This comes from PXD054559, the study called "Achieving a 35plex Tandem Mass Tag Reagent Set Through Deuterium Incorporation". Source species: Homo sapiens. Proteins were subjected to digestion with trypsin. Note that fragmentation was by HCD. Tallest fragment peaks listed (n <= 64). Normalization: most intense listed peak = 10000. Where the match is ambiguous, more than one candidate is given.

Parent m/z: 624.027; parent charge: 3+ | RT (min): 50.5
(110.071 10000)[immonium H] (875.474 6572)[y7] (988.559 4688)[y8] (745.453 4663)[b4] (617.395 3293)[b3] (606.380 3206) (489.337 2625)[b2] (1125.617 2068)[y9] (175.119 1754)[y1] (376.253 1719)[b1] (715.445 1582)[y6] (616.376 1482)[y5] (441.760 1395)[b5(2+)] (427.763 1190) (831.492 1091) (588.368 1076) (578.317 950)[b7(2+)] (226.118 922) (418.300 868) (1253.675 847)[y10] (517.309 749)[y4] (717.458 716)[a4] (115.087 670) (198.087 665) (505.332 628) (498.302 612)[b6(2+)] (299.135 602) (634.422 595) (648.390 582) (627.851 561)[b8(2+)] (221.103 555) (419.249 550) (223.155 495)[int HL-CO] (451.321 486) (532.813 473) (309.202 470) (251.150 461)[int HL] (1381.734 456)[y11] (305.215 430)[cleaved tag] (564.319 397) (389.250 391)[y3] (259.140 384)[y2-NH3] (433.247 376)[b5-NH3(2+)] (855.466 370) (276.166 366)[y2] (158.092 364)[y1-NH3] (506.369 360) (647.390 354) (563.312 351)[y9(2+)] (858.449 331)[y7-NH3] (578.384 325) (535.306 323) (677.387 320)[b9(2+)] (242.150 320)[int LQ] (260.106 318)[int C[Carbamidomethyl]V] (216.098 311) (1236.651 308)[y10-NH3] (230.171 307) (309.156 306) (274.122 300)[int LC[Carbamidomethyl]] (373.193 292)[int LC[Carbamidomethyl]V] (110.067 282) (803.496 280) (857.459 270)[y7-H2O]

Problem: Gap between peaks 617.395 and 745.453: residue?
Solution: They sit 128.058 apart, and that matches glutamine (Q) (residue mass 128.059).

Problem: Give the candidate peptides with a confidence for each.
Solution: [TMTpro]-ALQQHLC[Carbamidomethyl]VVQLTR
Estimated probability: 0.99
Other possibilities: n/a

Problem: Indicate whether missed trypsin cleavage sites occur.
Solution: None.

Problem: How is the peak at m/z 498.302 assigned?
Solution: The ion at m/z 498.302 is b6(2+), corresponding to the first 6 residues (ALQQHL), charge 2+.

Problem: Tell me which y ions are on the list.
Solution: y1, y2, y3, y4, y5, y6, y7, y8, y9, y10 and y11.

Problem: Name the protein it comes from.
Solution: N-alpha-acetyltransferase 25, NatB auxiliary subunit (NAA25, Q14CX7), residues 410 to 422.